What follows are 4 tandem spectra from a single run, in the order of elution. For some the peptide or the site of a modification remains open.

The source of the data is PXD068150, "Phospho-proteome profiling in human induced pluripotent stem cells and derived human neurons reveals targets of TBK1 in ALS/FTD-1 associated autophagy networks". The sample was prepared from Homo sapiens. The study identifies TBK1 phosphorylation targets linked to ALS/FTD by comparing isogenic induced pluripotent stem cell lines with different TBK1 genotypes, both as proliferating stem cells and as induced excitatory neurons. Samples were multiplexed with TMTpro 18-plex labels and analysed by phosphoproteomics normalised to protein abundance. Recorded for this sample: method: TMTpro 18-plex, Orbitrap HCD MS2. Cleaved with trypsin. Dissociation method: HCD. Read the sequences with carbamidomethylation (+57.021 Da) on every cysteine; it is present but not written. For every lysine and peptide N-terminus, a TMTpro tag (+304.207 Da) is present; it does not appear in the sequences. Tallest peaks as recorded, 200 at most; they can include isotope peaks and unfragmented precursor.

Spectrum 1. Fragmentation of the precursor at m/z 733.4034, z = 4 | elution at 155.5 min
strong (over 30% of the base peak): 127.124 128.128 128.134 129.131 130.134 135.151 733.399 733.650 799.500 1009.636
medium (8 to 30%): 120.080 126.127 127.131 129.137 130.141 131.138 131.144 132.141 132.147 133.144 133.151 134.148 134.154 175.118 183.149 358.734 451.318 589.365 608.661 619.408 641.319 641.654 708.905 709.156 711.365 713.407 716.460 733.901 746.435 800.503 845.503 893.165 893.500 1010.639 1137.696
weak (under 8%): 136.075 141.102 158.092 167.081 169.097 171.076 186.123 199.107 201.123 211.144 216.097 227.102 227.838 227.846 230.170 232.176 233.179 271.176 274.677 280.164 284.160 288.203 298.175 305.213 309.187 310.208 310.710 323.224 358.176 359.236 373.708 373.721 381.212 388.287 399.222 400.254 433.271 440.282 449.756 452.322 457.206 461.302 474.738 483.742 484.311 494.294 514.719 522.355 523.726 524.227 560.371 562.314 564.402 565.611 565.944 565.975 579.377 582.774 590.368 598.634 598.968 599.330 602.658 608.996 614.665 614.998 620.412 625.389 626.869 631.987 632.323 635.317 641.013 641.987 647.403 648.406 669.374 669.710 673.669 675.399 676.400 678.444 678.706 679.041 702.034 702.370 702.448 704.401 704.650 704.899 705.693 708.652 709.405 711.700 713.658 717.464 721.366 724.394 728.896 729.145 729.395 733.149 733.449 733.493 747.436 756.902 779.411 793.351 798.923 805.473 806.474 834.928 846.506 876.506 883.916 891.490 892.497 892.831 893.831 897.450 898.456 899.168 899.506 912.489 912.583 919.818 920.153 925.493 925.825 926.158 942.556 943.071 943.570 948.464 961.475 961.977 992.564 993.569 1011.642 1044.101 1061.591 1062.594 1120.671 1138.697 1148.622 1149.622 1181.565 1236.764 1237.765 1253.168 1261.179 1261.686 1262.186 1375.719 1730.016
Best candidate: SRS[Phospho]ESDSEKVQPLPISTIIR
Confidence: fair, 65%
Not ruled out: S[Phospho]RSESDSEKVQPLPISTIIR (speculative, 35%)
Same sequence; the site is what is uncertain.
Ions assigned (top candidate):
| m/z | ion |
|---|---|
| 128.128 | reporter ion |
| 129.131 | reporter ion |
| 799.500 | y7+ |
| 733.399 | precursor++++ |
| 127.124 | reporter ion |
| 733.650 | precursor++++ 13C |
| 1009.636 | y9+ |
| 128.134 | reporter ion |
| 135.151 | reporter ion |
| 130.134 | reporter ion |
| 131.138 | reporter ion |
| 129.137 | reporter ion |
| 132.147 | reporter ion |
| 132.141 | reporter ion |
| 134.148 | reporter ion |
| 126.127 | reporter ion |
| 708.905 | precursor-H3PO4++++ |
| 130.141 | reporter ion |
| 641.319 | b11+++ |
| 133.151 | reporter ion |
| 133.144 | reporter ion |
| 134.154 | reporter ion |
| 127.131 | reporter ion |
| 709.156 | precursor-H3PO4++++ 13C |
| 131.144 | reporter ion |
| 1010.639 | y9+ 13C |
| 175.118 | y1+ |
| 800.503 | y7+ 13C |
| 183.149 | int. PL-CO |
| 733.901 | precursor++++ 13C2 |
| 711.365 | b13+++ |
| 641.654 | b11+++ 13C |
| 1137.696 | y10+ |
| 589.365 | y5+ |
| 305.213 | whole tag |
| 523.726 | b6++ |
| 943.071 | y14++ |
| 729.145 | precursor-NH3++++ |
| 598.634 | b10+++ |
| 711.700 | b13+++ 13C |
| 728.896 | precursor-H2O++++ |
| 211.144 | int. PL |
| 565.611 | b9+++ |
| 709.405 | precursor-H3PO4++++ 13C2 |
| 729.395 | precursor-NH3++++ 13C |
| 943.570 | y14++ 13C |
| 474.738 | b6-H3PO4++ |
| 702.448 | y6+ |
| 400.254 | y7++ |
| 912.489 | b11-H3PO4++ |
| 1236.764 | y11+ |
| 912.583 | y8+ |
| 598.968 | b10+++ 13C |
| 271.176 | y2-NH3+ |
| 1120.671 | y10-NH3+ |
| 358.176 | b3++ |
| 309.187 | b3-H3PO4++ |
| 641.987 | b11+++ 13C2 |
| 673.669 | b12+++ |
| 399.222 | int. PIST |
| 1138.697 | y10+ 13C |
| 298.175 | int. PIS |
| 524.227 | b6++ 13C |
| 373.708 | b4-H3PO4++ |
| 897.450 | b10++ |
| 274.677 | b2++ |
| 158.092 | y1-NH3+ |
| 961.475 | b11++ |
| 582.774 | b8-H3PO4++ |
| 288.203 | y2+ |
| 1237.765 | y11+ 13C |
| 201.123 | int. IS |
| 1044.101 | y16++ |
| 280.164 | int. PIS-H2O |
| 457.206 | b5-H2O++ |
| 798.923 | b9-H3PO4++ |
| 590.368 | y5+ 13C |
| 948.464 | b6-H3PO4+ |
| 625.389 | int. PISTII |
| 961.977 | b11++ 13C |
| 1011.642 | y9+ 13C2 |
| 514.719 | b6-H2O++ |
| 565.944 | b9+++ 13C |

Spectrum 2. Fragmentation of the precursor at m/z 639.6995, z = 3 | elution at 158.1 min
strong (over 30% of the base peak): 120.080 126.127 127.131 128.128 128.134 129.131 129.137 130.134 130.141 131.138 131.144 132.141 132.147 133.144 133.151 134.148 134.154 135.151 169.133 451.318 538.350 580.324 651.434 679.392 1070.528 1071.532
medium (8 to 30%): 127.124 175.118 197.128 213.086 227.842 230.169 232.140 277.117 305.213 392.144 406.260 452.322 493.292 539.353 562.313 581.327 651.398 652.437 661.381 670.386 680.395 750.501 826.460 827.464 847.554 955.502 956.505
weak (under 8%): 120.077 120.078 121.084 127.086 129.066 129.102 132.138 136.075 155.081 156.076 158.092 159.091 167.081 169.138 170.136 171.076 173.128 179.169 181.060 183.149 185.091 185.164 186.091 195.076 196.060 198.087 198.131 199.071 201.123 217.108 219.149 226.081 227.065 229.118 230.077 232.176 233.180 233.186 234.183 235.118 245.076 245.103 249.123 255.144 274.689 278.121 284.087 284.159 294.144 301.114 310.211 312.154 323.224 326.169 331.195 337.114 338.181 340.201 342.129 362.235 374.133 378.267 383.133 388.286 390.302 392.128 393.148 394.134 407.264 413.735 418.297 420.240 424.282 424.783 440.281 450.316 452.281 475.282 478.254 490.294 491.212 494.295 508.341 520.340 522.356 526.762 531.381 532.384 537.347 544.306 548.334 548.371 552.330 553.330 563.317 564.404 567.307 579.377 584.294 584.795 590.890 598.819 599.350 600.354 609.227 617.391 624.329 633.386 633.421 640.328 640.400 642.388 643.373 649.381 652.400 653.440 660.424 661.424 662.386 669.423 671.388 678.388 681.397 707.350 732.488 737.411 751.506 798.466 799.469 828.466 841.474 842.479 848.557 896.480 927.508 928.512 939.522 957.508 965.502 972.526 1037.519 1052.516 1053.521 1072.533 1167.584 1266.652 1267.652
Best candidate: TSSVFEDPVISK
Confidence: firm, 99%
Not ruled out: none close
Precursor mass error: +0.8 ppm | Order not shown by the fragments: none
Ions assigned:
| m/z | ion |
|---|---|
| 538.350 | y2+ |
| 120.080 | imm. F |
| 679.392 | b4+ |
| 1070.528 | b7+ |
| 651.434 | y3+ |
| 128.134 | reporter ion |
| 129.137 | reporter ion |
| 451.318 | y1+ |
| 169.133 | int. PV-CO |
| 132.141 | reporter ion |
| 580.324 | b3+ |
| 131.138 | reporter ion |
| 132.147 | reporter ion |
| 135.151 | reporter ion |
| 126.127 | reporter ion |
| 134.148 | reporter ion |
| 127.131 | reporter ion |
| 133.144 | reporter ion |
| 130.141 | reporter ion |
| 1071.532 | b7+ 13C |
| 131.144 | reporter ion |
| 133.151 | reporter ion |
| 129.131 | reporter ion |
| 130.134 | reporter ion |
| 128.128 | reporter ion |
| 134.154 | reporter ion |
| 680.395 | b4+ 13C |
| 826.460 | b5+ |
| 197.128 | int. PV |
| 127.124 | reporter ion |
| 955.502 | b6+ |
| 652.437 | y3+ 13C |
| 539.353 | y2+ 13C |
| 651.398 | a4+ |
| 847.554 | y5+ |
| 562.313 | b3-H2O+ |
| 392.144 | int. FED |
| 305.213 | whole tag |
| 750.501 | y4+ |
| 661.381 | b4-H2O+ |
| 277.117 | int. FE |
| 581.327 | b3+ 13C |
| 956.505 | b6+ 13C |
| 213.086 | int. DP |
| 827.464 | b5+ 13C |
| 452.322 | y1+ 13C |
| 406.260 | b1+ |
| 493.292 | b2+ |
| 552.330 | a3+ |
| 121.084 | imm. F 13C |
| 848.557 | y5+ 13C |
| 249.123 | int. FE-CO |
| 185.091 | int. DP-CO |
| 312.154 | int. DPV |
| 201.123 | int. IS |
| 227.065 | int. ED-H2O |
| 424.282 | y5++ |
| 662.386 | b4-H2O+ 13C |
| 1052.516 | b7-H2O+ |
| 170.136 | int. PV-CO 13C |
| 374.133 | int. FED-H2O |
| 1072.533 | b7+ 13C2 |
| 198.131 | int. PV 13C |
| 393.148 | int. FED 13C |
| 652.400 | a4+ 13C |
| 751.506 | y4+ 13C |
| 245.076 | int. ED |
| 563.317 | b3-H2O+ 13C |
| 310.211 | int. PVI |
| 475.282 | b2-H2O+ |
| 1053.521 | b7-H2O+ 13C |
| 1267.652 | b9+ 13C |
| 520.340 | y2-H2O+ |
| 798.466 | a5+ |
| 1266.652 | b9+ |
| 633.421 | y3-H2O+ |
| 927.508 | a6+ |
| 799.469 | a5+ 13C |
| 653.440 | y3+ 13C2 |
| 681.397 | b4+ 13C2 |
| 1167.584 | b8+ |
| 957.508 | b6+ 13C2 |
| 278.121 | int. FE 13C |
| 173.128 | int. IS-CO |
| 494.295 | b2+ 13C |
| 828.466 | b5+ 13C2 |
| 491.212 | int. VFED |
| 424.783 | y5++ 13C |
| 132.138 | reporter ion |
| 407.264 | b1+ 13C |
| 928.512 | a6+ 13C |
| 732.488 | y4-H2O+ |
| 342.129 | int. EDP |
| 553.330 | a3+ 13C |
| 378.267 | a1+ |

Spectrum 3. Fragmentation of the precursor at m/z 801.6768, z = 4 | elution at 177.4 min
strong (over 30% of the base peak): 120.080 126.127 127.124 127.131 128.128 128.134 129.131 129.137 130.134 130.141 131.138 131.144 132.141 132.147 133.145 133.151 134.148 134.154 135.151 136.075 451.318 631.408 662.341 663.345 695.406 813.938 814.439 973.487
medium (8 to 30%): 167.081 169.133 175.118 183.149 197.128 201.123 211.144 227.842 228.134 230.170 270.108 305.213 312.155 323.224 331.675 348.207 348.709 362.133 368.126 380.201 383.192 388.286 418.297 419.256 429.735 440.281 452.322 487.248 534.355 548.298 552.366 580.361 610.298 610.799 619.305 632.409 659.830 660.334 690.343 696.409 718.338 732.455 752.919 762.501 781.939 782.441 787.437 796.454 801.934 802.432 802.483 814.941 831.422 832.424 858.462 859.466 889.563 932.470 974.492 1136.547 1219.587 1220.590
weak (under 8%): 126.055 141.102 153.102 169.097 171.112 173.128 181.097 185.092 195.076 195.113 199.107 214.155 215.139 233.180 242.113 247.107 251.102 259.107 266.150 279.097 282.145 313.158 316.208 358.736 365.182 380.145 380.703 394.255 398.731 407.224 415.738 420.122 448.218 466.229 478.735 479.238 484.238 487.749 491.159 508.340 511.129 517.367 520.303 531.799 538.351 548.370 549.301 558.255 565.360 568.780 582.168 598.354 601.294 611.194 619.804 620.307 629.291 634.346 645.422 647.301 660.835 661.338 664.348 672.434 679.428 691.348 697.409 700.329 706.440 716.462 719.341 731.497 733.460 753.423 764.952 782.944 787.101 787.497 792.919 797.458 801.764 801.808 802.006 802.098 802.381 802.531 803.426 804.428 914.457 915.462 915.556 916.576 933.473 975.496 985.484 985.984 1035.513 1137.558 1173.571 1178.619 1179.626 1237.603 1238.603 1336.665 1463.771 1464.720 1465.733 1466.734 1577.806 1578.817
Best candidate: NENPVDYTVQIPPSTTYAITPM[Oxidation]K
Confidence: firm, 99%
Not ruled out: none close
Precursor mass error: +2.0 ppm | Order not shown by the fragments: P4-V5, P12-I19
Ions assigned:
| m/z | ion |
|---|---|
| 662.341 | b3+ |
| 128.134 | reporter ion |
| 135.151 | reporter ion |
| 131.138 | reporter ion |
| 129.137 | reporter ion |
| 134.148 | reporter ion |
| 132.141 | reporter ion |
| 133.145 | reporter ion |
| 129.131 | reporter ion |
| 130.141 | reporter ion |
| 451.318 | y1+ |
| 128.128 | reporter ion |
| 131.144 | reporter ion |
| 130.134 | reporter ion |
| 132.147 | reporter ion |
| 133.151 | reporter ion |
| 126.127 | reporter ion |
| 127.131 | reporter ion |
| 695.406 | y3+ |
| 134.154 | reporter ion |
| 136.075 | imm. Y |
| 814.439 | y12++ 13C |
| 973.487 | b6+ |
| 127.124 | reporter ion |
| 631.408 | y3-CH4SO+ |
| 813.938 | y12++ |
| 663.345 | b3+ 13C |
| 348.207 | y3++ |
| 312.155 | int. PVD |
| 974.492 | b6+ 13C |
| 305.213 | whole tag |
| 858.462 | b5+ |
| 782.441 | y12-CH4SO++ 13C |
| 548.298 | b2+ |
| 814.941 | y12++ 13C2 |
| 781.939 | y12-CH4SO++ |
| 696.409 | y3+ 13C |
| 632.409 | y3-CH4SO+ 13C |
| 732.455 | y4-CH4SO+ |
| 534.355 | y2-CH4SO+ |
| 796.454 | y4+ |
| 362.133 | int. DYT-H2O |
| 1219.587 | b8-H2O+ |
| 383.192 | int. PPST |
| 1220.590 | b8-H2O+ 13C |
| 419.256 | b1+ |
| 348.709 | y3++ 13C |
| 1136.547 | b7+ |
| 859.466 | b5+ 13C |
| 452.322 | y1+ 13C |
| 634.346 | a3+ |
| 1137.558 | b7+ 13C |
| 316.208 | y3-CH4SO++ |
| 664.348 | b3+ 13C2 |
| 282.145 | int. PPS |
| 598.354 | y2+ |
| 782.944 | y12-CH4SO++ 13C2 |
| 797.458 | y4+ 13C |
| 647.301 | int. PPSTTY |
| 484.238 | int. PPSTT |
| 975.496 | b6+ 13C2 |
| 1237.603 | b8+ |
| 1238.603 | b8+ 13C |
| 398.731 | y4++ |
| 1336.665 | b9+ |
| 733.460 | y4-CH4SO+ 13C |
| 313.158 | int. PVD 13C |
| 380.145 | int. DYT |
| 549.301 | b2+ 13C |
| 520.303 | a2+ |
| 1464.720 | b10+ |
| 697.409 | y3+ 13C2 |
| 916.576 | y6-CH4SO+ |
| 1577.806 | b11+ |

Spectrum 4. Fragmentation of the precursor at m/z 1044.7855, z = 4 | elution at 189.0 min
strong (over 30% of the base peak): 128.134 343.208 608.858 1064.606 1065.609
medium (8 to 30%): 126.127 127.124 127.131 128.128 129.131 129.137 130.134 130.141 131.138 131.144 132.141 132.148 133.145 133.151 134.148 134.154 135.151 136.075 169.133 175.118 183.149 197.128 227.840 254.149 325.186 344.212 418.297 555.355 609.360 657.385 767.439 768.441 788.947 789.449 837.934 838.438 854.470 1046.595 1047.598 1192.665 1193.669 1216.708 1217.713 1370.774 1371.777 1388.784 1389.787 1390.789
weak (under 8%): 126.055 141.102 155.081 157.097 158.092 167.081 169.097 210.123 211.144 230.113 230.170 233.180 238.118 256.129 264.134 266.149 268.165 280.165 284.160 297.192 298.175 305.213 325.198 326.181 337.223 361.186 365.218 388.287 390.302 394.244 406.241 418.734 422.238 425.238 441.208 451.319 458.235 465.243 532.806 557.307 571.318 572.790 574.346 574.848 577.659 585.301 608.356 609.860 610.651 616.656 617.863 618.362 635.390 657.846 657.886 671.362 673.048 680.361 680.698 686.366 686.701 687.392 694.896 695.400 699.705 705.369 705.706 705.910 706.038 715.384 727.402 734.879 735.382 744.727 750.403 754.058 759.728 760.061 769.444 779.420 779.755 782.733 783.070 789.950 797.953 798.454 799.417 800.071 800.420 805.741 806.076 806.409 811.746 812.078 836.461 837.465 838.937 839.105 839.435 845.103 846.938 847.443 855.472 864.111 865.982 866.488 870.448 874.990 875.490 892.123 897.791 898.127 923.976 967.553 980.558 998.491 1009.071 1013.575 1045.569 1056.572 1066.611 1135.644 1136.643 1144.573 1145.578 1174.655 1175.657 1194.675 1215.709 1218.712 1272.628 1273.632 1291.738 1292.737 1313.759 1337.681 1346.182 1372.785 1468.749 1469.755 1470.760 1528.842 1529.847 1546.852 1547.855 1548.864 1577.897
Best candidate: IHCKS[Phospho]PPPSPGPLGYS[Phospho]SVGTPVGAPLSPVLDPAR
Confidence: speculative, 30%
Not ruled out: IHCKS[Phospho]PPPSPGPLGYSS[Phospho]VGTPVGAPLSPVLDPAR (speculative, 25%); IHCKS[Phospho]PPPSPGPLGYSSVGT[Phospho]PVGAPLSPVLDPAR (speculative, 20%); IHCKS[Phospho]PPPS[Phospho]PGPLGYSSVGTPVGAPLSPVLDPAR (speculative, 15%)
Same sequence; the site is what is uncertain.
Ions assigned (top candidate):
| m/z | ion |
|---|---|
| 343.208 | y3+ |
| 608.858 | b5-H3PO4++ |
| 1064.606 | y10+ |
| 128.134 | reporter ion |
| 1065.609 | y10+ 13C |
| 767.439 | y7+ |
| 1216.708 | b5-H3PO4+ |
| 129.137 | reporter ion |
| 134.148 | reporter ion |
| 126.127 | reporter ion |
| 609.360 | b5-H3PO4++ 13C |
| 1388.784 | y14+ |
| 135.151 | reporter ion |
| 132.148 | reporter ion |
| 169.133 | int. PV-CO |
| 1389.787 | y14+ 13C |
| 127.131 | reporter ion |
| 133.145 | reporter ion |
| 175.118 | y1+ |
| 132.141 | reporter ion |
| 131.138 | reporter ion |
| 130.141 | reporter ion |
| 130.134 | reporter ion |
| 133.151 | reporter ion |
| 1217.713 | b5-H3PO4+ 13C |
| 1192.665 | y12+ |
| 131.144 | reporter ion |
| 254.149 | int. PVG |
| 1046.595 | y10-H2O+ |
| 134.154 | reporter ion |
| 344.212 | y3+ 13C |
| 183.149 | int. PL-CO |
| 1193.669 | y12+ 13C |
| 418.297 | b1+ |
| 768.441 | y7+ 13C |
| 1370.774 | y14-H2O+ |
| 129.131 | reporter ion |
| 1047.598 | y10-H2O+ 13C |
| 325.186 | int. GPLG |
| 136.075 | imm. Y |
| 1371.777 | y14-H2O+ 13C |
| 854.470 | y8+ |
| 837.934 | b9-H2O++ |
| 197.128 | int. PV |
| 838.438 | b9-H2O++ 13C |
| 555.355 | b2+ |
| 657.385 | b6-H3PO4++ |
| 1390.789 | y14+ 13C2 |
| 127.124 | reporter ion |
| 128.128 | reporter ion |
| 326.181 | y3-NH3+ |
| 1066.611 | y10+ 13C2 |
| 609.860 | b5-H3PO4++ 13C2 |
| 458.235 | y4+ |
| 657.886 | b6-H3PO4++ 13C |
| 305.213 | whole tag |
| 1174.655 | y12-H2O+ |
| 211.144 | int. PL |
| 1547.855 | y16+ 13C |
| 798.454 | b9-H3PO4++ 13C |
| 797.953 | b9-H3PO4++ |
| 571.318 | y5+ |
| 1218.712 | b5-H3PO4+ 13C2 |
| 1175.657 | y12-H2O+ 13C |
| 1546.852 | y16+ |
| 298.175 | int. TPV |
| 155.081 | int. PG |
| 390.302 | a1+ |
| 874.990 | b11-H3PO4++ |
| 425.238 | int. PVLD |
| 855.472 | y8+ 13C |
| 325.198 | y3-H2O+ |
| 686.701 | b13+++ 13C |
| 705.706 | b14+++ 13C |
| 1372.785 | y14-H2O+ 13C2 |
| 280.165 | int. TPV-H2O |
| 268.165 | int. GPL |
| 141.102 | int. AP-CO |
| 694.896 | y14++ |
| 1528.842 | y16-H2O+ |
| 574.346 | b4++ |
| 847.443 | b9++ 13C |
| 1194.675 | y12+ 13C2 |
| 169.097 | int. AP |
| 838.937 | b9-H2O++ 13C2 |
| 532.806 | y10++ |
| 836.461 | y8-H2O+ |
| 266.149 | int. SPV-H2O |
| 967.553 | y9+ |
| 875.490 | b11-H3PO4++ 13C |
| 1529.847 | y16-H2O+ 13C |
| 769.444 | y7+ 13C2 |
| 760.061 | b15+++ 13C |
| 585.301 | int. PGPLGY |
| 715.384 | b3+ |
| 695.400 | y14++ 13C |
| 157.097 | int. VG |
| 1292.737 | y13+ 13C |
| 1313.759 | b6-H3PO4+ |
| 418.734 | y8-H2O++ |
| 1136.643 | y11+ 13C |
| 1135.644 | y11+ |
| 839.435 | b9-H2O++ 13C3 |
| 422.238 | int. PGPLG |
| 705.910 | b7-H3PO4++ |
| 1291.738 | y13+ |
| 705.369 | b14+++ |
| 238.118 | int. GTP-H2O |
| 686.366 | b13+++ |
| 657.846 | b5++ |
| 365.218 | int. PGPL |
| 441.208 | y4-NH3+ |
| 846.938 | b9++ |
| 574.848 | b4++ 13C |
| 256.129 | int. GTP |
| 706.038 | b14+++ 13C2 |
| 923.976 | b11++ |
| 837.465 | y8-H2O+ 13C |
| 687.392 | a3+ |
| 158.092 | y1-NH3+ |
| 1548.864 | y16+ 13C2 |
| 284.160 | int. SPV |
| 759.728 | b15+++ |